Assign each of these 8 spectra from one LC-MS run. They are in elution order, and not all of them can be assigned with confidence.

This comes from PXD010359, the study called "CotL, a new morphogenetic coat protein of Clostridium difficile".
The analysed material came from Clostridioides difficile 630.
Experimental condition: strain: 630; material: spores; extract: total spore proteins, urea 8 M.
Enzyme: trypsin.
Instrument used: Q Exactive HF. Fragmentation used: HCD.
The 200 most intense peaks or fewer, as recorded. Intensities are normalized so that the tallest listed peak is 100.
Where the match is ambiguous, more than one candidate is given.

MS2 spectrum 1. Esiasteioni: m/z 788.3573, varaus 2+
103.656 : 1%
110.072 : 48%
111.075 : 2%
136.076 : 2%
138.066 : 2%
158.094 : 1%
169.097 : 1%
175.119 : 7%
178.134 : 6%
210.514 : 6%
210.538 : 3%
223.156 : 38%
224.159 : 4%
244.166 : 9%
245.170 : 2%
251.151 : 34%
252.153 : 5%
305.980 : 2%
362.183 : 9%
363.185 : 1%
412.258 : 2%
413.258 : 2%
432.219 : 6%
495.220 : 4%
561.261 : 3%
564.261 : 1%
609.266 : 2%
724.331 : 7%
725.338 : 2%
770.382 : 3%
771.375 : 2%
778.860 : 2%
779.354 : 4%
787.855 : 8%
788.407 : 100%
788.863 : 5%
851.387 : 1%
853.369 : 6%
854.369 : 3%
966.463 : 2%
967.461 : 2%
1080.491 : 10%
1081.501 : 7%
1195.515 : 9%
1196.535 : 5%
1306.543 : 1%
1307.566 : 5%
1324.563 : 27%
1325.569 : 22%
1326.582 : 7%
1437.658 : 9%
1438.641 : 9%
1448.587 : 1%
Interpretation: HLEDNIEYEQER selected as M+1
Confidence in the match: almost certain, 99%
Precursor neutral mass: 1574.700 Da (M+1 peak)
Interpreted peaks:
ion	m/z
Imm-H	110.072
Imm-H iso1	111.075
Imm-Y	136.076
y1-17	158.094
y1	175.119
a2	223.156
a2 iso1	224.159
b2	251.151
b2 iso1	252.153
b3-18	362.183
b3-18 iso1	363.185
y3	432.219
b4	495.220
y4	561.261
b5	609.266
y5	724.331
y5 iso1	725.338
parent-18^2+	778.860
parent-17^2+	779.354
parent^2+	787.855
b7	851.387
y6	853.369
y6 iso1	854.369
y7	966.463
y7 iso1	967.461
y8	1080.491
y8 iso1	1081.501
y9	1195.515
y10-18	1306.543
y10	1324.563
y10 iso1	1325.569
y10 iso2	1326.582
y11	1437.658

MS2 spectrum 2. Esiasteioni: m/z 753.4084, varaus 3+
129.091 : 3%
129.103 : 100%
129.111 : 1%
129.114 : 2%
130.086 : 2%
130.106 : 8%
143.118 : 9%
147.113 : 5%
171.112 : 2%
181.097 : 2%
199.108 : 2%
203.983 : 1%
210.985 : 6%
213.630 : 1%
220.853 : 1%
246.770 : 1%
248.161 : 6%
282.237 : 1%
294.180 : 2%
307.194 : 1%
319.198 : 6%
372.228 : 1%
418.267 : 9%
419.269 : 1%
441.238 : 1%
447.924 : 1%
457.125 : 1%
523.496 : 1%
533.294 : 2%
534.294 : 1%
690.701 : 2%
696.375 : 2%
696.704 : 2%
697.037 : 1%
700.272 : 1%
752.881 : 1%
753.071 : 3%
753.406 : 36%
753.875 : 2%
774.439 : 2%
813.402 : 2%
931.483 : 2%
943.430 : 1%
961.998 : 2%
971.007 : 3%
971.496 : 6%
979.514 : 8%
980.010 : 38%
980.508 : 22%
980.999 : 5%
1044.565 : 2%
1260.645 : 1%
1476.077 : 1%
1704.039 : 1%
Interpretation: GIKPTIEEKDENKQLDVATK selected as M+2
Confidence in the match: highly likely, 90%
Precursor neutral mass: 2257.203 Da (M+2 peak)
Interpreted peaks:
ion	m/z
y1-18	129.103
y1-17	130.086
a2	143.118
y1	147.113
b2	171.112
y2	248.161
y3	319.198
y4	418.267
y4 iso1	419.269
int. PTIE	441.238
y5	533.294
y5 iso1	534.294
y7	774.439
y17^2+	979.514
y17^2+ iso1	980.010
y17^2+ iso2	980.508
y11	1260.645

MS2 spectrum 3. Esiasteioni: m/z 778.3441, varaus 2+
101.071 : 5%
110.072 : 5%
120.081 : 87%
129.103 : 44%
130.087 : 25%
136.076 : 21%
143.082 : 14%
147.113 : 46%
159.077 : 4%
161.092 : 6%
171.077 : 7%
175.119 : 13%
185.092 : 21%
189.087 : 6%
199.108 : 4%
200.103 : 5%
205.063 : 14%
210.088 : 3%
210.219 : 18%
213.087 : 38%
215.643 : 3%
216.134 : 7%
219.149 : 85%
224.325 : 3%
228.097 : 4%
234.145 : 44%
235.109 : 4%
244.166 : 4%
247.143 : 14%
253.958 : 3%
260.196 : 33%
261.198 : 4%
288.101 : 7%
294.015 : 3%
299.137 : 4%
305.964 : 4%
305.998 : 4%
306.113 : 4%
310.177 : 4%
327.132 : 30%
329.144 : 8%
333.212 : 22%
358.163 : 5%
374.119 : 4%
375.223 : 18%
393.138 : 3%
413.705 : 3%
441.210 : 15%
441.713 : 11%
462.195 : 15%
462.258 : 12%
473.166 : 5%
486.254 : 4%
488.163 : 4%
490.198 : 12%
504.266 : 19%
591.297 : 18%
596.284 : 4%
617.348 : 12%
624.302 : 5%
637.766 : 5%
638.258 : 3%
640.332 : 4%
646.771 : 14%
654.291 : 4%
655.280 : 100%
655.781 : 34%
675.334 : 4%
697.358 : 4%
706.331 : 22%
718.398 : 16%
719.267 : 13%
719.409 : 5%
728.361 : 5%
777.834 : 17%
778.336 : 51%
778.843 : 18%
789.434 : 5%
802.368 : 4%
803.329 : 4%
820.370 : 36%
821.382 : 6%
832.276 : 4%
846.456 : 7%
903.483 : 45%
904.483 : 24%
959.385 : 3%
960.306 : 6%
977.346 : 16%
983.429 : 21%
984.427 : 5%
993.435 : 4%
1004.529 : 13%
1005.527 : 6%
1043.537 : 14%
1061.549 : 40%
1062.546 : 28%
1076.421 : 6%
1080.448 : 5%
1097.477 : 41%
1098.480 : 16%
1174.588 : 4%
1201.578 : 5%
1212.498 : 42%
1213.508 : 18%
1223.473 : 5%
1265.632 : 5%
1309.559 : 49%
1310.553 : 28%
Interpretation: FVPDNYNDEEVSK
Confidence in the match: highly likely, 90%
Precursor neutral mass: 1554.674 Da
Interpreted peaks:
ion	m/z
Imm-F	120.081
y1-18	129.103
y1-17	130.087
Imm-Y	136.076
y1	147.113
int. PD-28	185.092
int. PD	213.087
y2-18	216.134
a2	219.149
y2	234.145
b2	247.143
int. PDN	327.132
y3	333.212
int. EEV	358.163
int. DEE	374.119
int. DNY	393.138
b4-18	441.210
y4	462.258
int. NDEE	488.163
y5	591.297
y11-17^2+	646.771
y11^2+	655.280
y11^2+ iso1	655.781
y6	706.331
int. PDNYND	719.267
y7-18	802.368
y7-17	803.329
y7	820.370
y8	983.429
y8 iso1	984.427
b9-18	1076.421
y9-17	1080.448
y9	1097.477
y9 iso1	1098.480
y10	1212.498
y10 iso1	1213.508
b10	1223.473
y11	1309.559
y11 iso1	1310.553

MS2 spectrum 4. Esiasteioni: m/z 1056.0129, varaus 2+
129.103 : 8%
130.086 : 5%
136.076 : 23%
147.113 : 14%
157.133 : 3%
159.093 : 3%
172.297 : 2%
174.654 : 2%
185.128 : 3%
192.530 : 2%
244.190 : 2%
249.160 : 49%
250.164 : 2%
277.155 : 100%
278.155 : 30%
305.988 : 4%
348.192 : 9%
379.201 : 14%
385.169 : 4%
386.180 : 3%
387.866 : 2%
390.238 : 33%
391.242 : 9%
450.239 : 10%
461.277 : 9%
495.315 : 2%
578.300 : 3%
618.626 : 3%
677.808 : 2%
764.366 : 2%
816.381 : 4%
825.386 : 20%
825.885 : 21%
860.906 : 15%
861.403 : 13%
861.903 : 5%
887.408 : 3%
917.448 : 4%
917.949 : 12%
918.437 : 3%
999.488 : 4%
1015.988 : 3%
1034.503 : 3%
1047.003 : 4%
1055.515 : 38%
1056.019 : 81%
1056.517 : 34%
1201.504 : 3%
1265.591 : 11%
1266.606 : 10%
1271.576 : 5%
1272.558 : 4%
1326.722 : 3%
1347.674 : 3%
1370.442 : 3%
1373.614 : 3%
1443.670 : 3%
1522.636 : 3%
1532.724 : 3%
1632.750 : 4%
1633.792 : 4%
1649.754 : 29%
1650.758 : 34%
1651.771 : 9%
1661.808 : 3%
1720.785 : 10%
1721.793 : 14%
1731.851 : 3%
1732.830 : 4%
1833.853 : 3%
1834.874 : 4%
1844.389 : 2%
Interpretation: LYIAPTADSREEWQATMK selected as M+1
Confidence in the match: almost certain, 99%
Precursor neutral mass: 2110.011 Da (M+1 peak)
Interpreted peaks:
ion	m/z
y1-18	129.103
y1-17	130.086
Imm-Y	136.076
y1	147.113
int. IA-28	157.133
Imm-W	159.093
int. IA	185.128
a2	249.160
a2 iso1	250.164
b2	277.155
b2 iso1	278.155
int. YIA	348.192
y3	379.201
int. PTAD	385.169
int. WQA	386.180
b3	390.238
b3 iso1	391.242
y4	450.239
b4	461.277
y5	578.300
y6	764.366
y14-18^2+	816.381
y14^2+	825.386
y14^2+ iso1	825.885
y15^2+	860.906
y15^2+ iso1	861.403
y15^2+ iso2	861.903
y16^2+	917.448
y16^2+ iso1	917.949
parent-17^2+	1047.003
parent^2+	1055.515
parent^2+ iso1	1056.019
parent^2+ iso2	1056.517
y10	1265.591
b13	1532.724
y14-17	1632.750
y14	1649.754
y14 iso1	1650.758
y14 iso2	1651.771
y15	1720.785
y15 iso1	1721.793
b15	1731.851
y16	1833.853

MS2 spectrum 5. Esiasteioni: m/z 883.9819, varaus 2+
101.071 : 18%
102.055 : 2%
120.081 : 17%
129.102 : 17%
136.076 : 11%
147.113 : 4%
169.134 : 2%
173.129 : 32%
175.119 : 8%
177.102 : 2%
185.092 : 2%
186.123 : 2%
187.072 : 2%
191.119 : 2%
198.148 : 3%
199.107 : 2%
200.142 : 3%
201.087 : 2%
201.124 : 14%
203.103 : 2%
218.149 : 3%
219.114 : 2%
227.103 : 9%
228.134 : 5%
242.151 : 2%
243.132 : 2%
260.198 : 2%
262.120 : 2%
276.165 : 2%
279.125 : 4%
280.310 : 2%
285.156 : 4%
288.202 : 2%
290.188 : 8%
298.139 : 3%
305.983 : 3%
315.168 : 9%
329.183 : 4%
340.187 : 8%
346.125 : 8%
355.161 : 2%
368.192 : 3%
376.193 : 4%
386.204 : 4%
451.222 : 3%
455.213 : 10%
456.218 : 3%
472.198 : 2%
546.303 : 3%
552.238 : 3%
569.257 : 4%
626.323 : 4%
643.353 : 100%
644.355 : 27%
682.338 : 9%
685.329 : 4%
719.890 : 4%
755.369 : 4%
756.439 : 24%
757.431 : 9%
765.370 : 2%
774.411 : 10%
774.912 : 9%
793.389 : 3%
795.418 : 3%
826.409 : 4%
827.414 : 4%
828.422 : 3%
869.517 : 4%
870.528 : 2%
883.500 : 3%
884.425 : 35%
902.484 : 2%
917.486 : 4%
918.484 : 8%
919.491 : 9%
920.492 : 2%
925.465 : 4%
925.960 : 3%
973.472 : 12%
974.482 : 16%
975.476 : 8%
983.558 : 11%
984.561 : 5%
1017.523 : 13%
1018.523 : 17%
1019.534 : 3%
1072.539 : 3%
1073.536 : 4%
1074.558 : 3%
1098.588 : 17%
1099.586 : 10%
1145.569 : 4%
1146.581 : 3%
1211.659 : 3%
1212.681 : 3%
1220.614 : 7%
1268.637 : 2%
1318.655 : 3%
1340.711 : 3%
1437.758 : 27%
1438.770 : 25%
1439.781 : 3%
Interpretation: SIQPELDNIIPGINSR selected as M+1
Confidence in the match: almost certain, 99%
Precursor neutral mass: 1765.949 Da (M+1 peak)
Interpreted peaks:
ion	m/z
Imm-Q	101.071
Imm-E	102.055
a2	173.129
y1	175.119
int. PE-28	199.107
b2	201.124
int. PE	227.103
int. NI	228.134
int. IQ	242.151
int. EL	243.132
int. GIN	285.156
int. INS	315.168
b3	329.183
int. PEL	340.187
int. QPE	355.161
y3	376.193
int. PELD	455.213
int. PELD iso1	456.218
y5	546.303
int. PELDN	569.257
y6-17	626.323
y6	643.353
y6 iso1	644.355
int. PELDNI	682.338
y7	756.439
b7-18	765.370
y14-18^2+	774.411
y14-18^2+ iso1	774.912
y8	869.517
y8 iso1	870.528
y9	983.558
y9 iso1	984.561
y10	1098.588
y10 iso1	1099.586
y11	1211.659
y12	1340.711
y13	1437.758
y13 iso1	1438.770
y13 iso2	1439.781

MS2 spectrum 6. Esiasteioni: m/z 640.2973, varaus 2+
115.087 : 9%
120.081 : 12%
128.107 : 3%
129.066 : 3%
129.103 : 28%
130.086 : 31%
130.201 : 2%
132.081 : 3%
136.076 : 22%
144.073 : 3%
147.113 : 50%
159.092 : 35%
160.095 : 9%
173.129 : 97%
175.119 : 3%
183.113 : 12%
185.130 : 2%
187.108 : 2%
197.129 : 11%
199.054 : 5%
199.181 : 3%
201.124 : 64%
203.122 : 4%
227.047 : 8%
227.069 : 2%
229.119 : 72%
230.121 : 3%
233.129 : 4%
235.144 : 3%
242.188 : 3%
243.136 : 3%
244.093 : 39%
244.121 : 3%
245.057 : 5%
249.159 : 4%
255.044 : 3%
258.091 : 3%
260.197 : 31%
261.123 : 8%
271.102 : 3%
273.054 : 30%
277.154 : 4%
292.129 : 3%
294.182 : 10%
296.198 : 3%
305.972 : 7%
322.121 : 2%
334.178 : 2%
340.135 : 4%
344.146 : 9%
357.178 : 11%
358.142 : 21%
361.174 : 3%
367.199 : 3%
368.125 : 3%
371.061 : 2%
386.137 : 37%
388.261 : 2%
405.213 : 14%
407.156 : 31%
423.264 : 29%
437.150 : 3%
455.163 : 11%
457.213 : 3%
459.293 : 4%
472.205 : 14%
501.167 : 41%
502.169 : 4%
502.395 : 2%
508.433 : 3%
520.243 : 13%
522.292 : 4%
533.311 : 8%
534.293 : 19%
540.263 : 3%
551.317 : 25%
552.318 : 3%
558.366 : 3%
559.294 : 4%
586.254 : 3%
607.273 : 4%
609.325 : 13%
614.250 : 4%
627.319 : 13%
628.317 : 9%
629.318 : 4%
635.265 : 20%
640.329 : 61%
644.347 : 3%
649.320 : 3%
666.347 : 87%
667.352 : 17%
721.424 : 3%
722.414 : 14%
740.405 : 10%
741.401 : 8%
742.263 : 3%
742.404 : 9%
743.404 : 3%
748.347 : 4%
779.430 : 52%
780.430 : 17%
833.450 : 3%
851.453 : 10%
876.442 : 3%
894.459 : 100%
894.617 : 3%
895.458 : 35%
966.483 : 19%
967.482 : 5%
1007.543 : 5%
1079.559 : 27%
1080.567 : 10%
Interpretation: C(pyrocam)EIDIDQYLK
Confidence in the match: more likely than not, 75%
Precursor neutral mass: 1278.580 Da
Interpreted peaks:
ion	m/z
y1-18	129.103
y1-17	130.086
Imm-Y	136.076
y1	147.113
int. ID-28	201.124
int. ID	229.119
int. ID iso1	230.121
y2-18	242.188
int. EI	243.136
int. DQ	244.093
a2	245.057
int. YL-28	249.159
b2-18	255.044
y2	260.197
b2	273.054
int. YL	277.154
int. QY	292.129
int. DID	344.146
int. IDQ	357.178
a3	358.142
b3-18	368.125
b3	386.137
int. QYL	405.213
int. DQY	407.156
y3	423.264
int. DIDQ	472.205
b4	501.167
b4 iso1	502.169
int. IDQY	520.243
y4-18	533.311
y4-17	534.293
y4	551.317
y4 iso1	552.318
a5	586.254
b5	614.250
y5-17	649.320
y5	666.347
y5 iso1	667.352
y6	779.430
y6 iso1	780.430
y7-18	876.442
y7	894.459
y7 iso1	895.458
y8	1007.543

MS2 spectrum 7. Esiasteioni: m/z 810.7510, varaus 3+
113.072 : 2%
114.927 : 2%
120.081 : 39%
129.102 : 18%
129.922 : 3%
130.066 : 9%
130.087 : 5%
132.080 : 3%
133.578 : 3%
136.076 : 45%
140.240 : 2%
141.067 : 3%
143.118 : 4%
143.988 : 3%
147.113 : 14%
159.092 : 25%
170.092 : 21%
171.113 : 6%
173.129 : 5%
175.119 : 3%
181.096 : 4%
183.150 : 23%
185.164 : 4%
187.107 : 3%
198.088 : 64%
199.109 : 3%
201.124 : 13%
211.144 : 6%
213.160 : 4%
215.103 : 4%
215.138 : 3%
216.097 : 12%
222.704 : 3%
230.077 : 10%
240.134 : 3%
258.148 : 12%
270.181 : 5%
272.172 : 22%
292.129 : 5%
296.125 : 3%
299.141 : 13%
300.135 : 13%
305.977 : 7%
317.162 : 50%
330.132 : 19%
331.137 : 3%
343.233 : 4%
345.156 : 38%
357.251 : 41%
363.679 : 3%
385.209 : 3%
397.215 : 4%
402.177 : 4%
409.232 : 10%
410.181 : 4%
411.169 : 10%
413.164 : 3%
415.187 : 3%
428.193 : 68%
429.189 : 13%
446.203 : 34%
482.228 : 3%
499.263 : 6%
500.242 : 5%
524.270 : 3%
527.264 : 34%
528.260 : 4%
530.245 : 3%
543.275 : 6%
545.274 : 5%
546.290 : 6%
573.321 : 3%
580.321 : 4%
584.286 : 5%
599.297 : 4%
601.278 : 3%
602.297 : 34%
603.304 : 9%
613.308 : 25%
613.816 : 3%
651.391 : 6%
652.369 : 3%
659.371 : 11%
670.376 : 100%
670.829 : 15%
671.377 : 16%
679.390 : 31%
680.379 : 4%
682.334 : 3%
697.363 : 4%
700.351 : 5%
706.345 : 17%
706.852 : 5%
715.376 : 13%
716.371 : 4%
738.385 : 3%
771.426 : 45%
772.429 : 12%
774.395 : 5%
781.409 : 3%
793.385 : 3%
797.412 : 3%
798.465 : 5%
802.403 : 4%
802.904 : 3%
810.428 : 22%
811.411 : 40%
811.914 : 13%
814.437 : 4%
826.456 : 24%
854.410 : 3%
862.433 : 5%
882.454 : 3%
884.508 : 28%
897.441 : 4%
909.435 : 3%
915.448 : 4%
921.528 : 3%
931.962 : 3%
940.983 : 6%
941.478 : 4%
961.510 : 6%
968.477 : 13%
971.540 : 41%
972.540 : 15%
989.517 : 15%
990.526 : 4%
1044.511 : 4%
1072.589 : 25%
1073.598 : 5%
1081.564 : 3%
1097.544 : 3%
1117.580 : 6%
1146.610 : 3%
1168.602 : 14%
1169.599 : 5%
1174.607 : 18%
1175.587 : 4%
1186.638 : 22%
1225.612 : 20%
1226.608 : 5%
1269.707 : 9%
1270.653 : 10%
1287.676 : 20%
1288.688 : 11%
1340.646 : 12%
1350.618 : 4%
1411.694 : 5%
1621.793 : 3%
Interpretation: (+26)-NGFTVGIVDDVTNTSLTPSEPIK
Confidence in the match: highly likely, 90%
Precursor neutral mass: 2429.231 Da
Interpreted peaks:
ion	m/z
a1	113.072
Imm-F	120.081
y1-18	129.102
y1-17	130.087
b1	141.067
int. GI-28	143.118
y1	147.113
a2	170.092
int. GI	171.113
int. TV-28	173.129
int. TP-18	181.096
int. PI-28	183.150
int. IV-28	185.164
int. VD-28	187.107
b2	198.088
int. TP	199.109
int. TV	201.124
int. PI	211.144
int. IV	213.160
int. VD	215.103
int. LT	215.138
int. TN	216.097
int. VGI	270.181
a3	317.162
int. VDD	330.132
int. VDD iso1	331.137
b3	345.156
y3	357.251
int. GIVD	385.209
b4-18	428.193
b4	446.203
int. PSEPI	524.270
b5-18	527.264
b5	545.274
y5	573.321
b6-18	584.286
b6	602.297
b6 iso1	603.304
y6-18	652.369
y6	670.376
y6 iso1	671.377
b7-18	697.363
b7	715.376
y7	771.426
y7 iso1	772.429
b8-17	797.412
b8	814.437
y8	884.508
y9	971.540
y9 iso1	972.540
b10	1044.511
y10	1072.589
y10 iso1	1073.598
y11	1186.638
y12-17	1270.653
y12	1287.676
y12 iso1	1288.688
b13-18	1340.646

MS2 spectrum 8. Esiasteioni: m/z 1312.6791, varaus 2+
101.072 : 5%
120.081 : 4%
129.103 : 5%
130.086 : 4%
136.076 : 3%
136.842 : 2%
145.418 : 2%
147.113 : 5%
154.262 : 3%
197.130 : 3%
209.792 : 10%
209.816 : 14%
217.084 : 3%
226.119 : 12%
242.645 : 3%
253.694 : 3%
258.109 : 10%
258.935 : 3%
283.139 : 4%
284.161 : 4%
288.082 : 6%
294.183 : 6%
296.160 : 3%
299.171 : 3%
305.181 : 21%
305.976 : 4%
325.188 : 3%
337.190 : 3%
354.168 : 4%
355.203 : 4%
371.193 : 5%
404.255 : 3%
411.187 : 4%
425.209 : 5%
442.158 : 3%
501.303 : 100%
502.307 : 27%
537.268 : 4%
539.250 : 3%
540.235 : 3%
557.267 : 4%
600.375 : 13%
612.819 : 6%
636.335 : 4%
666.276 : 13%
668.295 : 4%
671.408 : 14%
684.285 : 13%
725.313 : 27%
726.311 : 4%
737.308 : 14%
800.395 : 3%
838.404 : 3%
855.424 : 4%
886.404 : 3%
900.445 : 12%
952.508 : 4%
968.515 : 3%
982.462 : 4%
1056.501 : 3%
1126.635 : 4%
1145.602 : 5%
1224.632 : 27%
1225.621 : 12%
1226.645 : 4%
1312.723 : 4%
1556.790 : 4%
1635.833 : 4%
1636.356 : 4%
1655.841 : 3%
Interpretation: QELADQGLLVEDWGGEVIAVPVSAK selected as M+1
Confidence in the match: almost certain, 99%
Precursor neutral mass: 2623.344 Da (M+1 peak)
Interpreted peaks:
ion	m/z
a1	101.072
y1-18	129.103
y1-17	130.086
y1	147.113
int. VP	197.130
b2	258.109
int. PVS	284.161
int. QGL	299.171
y3	305.181
b3-17	354.168
b3	371.193
y4	404.255
b4-17	425.209
y5	501.303
y5 iso1	502.307
b5-18	539.250
b5-17	540.235
b5	557.267
y6	600.375
b6-17	668.295
y7	671.408
b7-17	725.313
b7-17 iso1	726.311
b8-17	838.404
b8	855.424
b9	968.515
y12	1126.635
y15	1556.790
y16	1655.841